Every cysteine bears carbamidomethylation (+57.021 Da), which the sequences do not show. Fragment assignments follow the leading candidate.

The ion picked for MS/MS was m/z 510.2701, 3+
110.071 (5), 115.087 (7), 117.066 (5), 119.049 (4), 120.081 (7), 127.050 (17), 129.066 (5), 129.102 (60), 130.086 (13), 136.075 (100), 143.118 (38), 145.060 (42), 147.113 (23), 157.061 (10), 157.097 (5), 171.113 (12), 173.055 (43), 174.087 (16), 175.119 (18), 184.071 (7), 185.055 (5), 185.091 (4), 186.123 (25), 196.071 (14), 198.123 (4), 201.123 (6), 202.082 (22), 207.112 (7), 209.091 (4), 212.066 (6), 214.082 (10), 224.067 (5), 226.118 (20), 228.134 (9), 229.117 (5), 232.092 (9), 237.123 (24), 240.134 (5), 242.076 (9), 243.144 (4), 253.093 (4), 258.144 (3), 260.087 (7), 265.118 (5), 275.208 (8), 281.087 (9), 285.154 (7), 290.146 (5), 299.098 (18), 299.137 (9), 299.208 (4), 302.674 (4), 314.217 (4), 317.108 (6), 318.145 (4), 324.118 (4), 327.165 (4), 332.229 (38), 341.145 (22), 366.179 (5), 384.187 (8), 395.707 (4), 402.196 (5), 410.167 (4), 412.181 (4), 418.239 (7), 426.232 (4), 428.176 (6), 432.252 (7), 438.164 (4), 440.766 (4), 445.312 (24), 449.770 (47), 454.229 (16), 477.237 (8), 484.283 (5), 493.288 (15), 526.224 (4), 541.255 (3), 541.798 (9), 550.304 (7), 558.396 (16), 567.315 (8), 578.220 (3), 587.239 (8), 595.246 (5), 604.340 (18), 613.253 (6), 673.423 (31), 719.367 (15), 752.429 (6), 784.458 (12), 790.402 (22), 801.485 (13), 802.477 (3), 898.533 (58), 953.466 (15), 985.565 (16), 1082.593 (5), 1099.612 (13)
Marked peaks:
* 147.113 = y1
* 275.208 = y2
* 332.229 = y3
* 445.312 = y4
* 558.396 = y5
* 673.423 = y6
* 801.485 = y7
* 898.533 = y8
* 449.770 = y8++
* 985.565 = y9
* 493.288 = y9++
* 1099.612 = y10
* 550.304 = y10++
* 173.055 = b2
* 260.087 = b3
* 317.108 = b4
* 129.102 = y1-H2O
* 130.086 = y1-NH3
* 314.217 = y3-H2O
* 784.458 = y7-NH3
* 440.766 = y8-H2O++
* 484.283 = y9-H2O++
* 541.798 = y10-NH3++
* 242.076 = b3-H2O
* 299.098 = b4-H2O
* 412.181 = b5-H2O
* 526.224 = b6-H2O
* 613.253 = b7-H2O
* 145.060 = a2
* 232.092 = a3
* 184.071 = internal GSG-H2O
* 202.082 = internal GSG
* 240.134 = internal SGI-H2O
* 258.144 = internal SGI
* 285.154 = internal GIN
* 299.137 = internal NSP
* 299.208 = internal IGK
* 341.145 = internal PQD
* 428.176 = internal SPQD
* 454.229 = internal PQDL
* 567.315 = internal PQDLI
Ranking:
#1 N[Deamidated]GSGINSPQDLIGKK - 0.98
Modifications: deamidation on N1
Chemical formula: C64H109N19O24
Theoretical neutral mass: 1527.7893 Da
Cleavages seen: 13 of 14

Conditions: The protease here was trypsin. Run on Q Exactive, fragmented with HCD.